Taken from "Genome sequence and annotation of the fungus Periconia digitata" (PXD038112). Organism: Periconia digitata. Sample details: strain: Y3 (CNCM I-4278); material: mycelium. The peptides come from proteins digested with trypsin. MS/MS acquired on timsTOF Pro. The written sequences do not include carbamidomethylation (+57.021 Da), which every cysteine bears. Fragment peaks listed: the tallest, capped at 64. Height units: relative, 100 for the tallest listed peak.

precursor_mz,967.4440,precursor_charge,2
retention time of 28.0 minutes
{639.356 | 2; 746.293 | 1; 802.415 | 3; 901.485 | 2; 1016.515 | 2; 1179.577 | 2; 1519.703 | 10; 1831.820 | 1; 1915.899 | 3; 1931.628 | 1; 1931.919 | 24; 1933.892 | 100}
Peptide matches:
1) LDGEPDQYDVYGNPVPR	highly likely, 90%
Calculated monoisotopic mass: 1932.8854 Da; Mass error: -6.2 ppm; Explained intensity: 80%; Cleavages seen: 6 of 16; Protein match: CUE domain-containing protein (PDIGIT_LOCUS131, A0A9W4U2E6); Taxon: Periconia digitata
Peak identities: y6 (639.356), y7 (802.415), y8 (901.485), y9 (1016.515), y10 (1179.577), y13 (1519.703), precursor (1933.892)